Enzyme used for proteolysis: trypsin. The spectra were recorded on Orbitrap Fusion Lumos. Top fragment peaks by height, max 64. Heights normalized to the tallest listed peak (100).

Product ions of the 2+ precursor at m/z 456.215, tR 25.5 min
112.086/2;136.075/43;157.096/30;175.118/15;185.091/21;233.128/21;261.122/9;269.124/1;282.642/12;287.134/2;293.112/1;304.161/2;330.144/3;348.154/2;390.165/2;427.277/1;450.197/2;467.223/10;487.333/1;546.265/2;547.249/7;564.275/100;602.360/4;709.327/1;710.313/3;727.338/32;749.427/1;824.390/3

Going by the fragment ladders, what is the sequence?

Converting the precursor at m/z 456.215 (2+) to neutral mass gives 910.415 Da.

Stepping through the y ions from the C-terminus, beginning from water plus a proton (19.018):
y1 175.118: +156.100 = R
y2 304.161: +129.043 = E
y3 467.223: +163.062 = Y
y4 564.275: +97.052 = P
y5 727.338: +163.063 = Y
y6 824.390: +97.052 = P
Step from the final y ion to the whole peptide (MH+): 87.03 = S

b-ion ladder, read starting at the N-terminus, from a single proton (1.007):
b2 185.091: +184.084 = a gap consistent with P + S
b3 348.154: +163.063 = Y

For the matched peptide, SPYPYER, the calculated mass is 910.418 Da.

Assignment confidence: confident, 99%
Matched peaks:
- y4, 564.275
- imm Y, 136.075
- y5, 727.338
- a2, 157.096
- b2, 185.091
- int. PY-28, 233.128
- y1, 175.118
- y4^2+, 282.642
- y3, 467.223
- int. PY, 261.122
- y4-17, 547.249
- b3-18, 330.144
- y6, 824.390
- y5-17, 710.313
- int. PYE, 390.165
- y2, 304.161
- b3, 348.154
- y2-17, 287.134
- y3-17, 450.197
- y4-18, 546.265
- imm R-17, 112.086
- y5-18, 709.327
- int. YE, 293.112